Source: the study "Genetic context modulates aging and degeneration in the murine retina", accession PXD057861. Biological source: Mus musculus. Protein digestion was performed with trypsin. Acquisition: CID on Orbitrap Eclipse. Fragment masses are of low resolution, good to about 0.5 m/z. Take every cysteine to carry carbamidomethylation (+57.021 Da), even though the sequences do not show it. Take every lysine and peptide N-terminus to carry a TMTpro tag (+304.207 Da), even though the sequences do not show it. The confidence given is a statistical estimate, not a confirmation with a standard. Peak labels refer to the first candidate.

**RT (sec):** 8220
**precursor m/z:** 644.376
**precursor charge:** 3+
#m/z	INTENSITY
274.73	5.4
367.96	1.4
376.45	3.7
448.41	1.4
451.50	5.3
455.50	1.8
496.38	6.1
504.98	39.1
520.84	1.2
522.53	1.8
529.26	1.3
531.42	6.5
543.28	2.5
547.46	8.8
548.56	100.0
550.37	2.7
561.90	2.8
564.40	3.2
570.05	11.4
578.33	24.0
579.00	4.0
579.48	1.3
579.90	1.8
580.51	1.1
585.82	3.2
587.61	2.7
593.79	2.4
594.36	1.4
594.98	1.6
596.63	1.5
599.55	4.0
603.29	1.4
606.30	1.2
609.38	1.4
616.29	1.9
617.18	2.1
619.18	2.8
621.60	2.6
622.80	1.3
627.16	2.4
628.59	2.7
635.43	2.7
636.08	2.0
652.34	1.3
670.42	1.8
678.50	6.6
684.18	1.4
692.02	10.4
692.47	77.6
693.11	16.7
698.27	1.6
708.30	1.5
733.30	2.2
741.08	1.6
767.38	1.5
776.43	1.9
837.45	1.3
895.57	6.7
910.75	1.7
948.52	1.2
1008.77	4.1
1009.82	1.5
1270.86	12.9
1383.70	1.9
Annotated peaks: 451.50 = y1 +K, 548.56 = y2 +P, 895.57 = b5, 1008.77 = b6 +L, 504.98 = b6^2, 578.33 = b7^2 +F, 1270.86 = b8 +D, 692.47 = b9^2 +I, 531.42 = y2-NH3, 627.16 = b8-H2O^2, 1009.82 = b6+i
Peptide call: SIFDQLFDIPK
Probability correct: 0.99
Modifications: only the fixed ones | Calculated monoisotopic mass: 1930.1061 Da | Bonds covered: 6 of 10 | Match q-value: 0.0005 | Protein: Splicing factor 3A subunit 3 (Sf3a3, Q9D554) | Protein positions: 165-175 | Neutral mass: 1930.106 Da | Cleavage: one end was not made by the enzyme | Residues whose order the peaks leave open: S1-Q5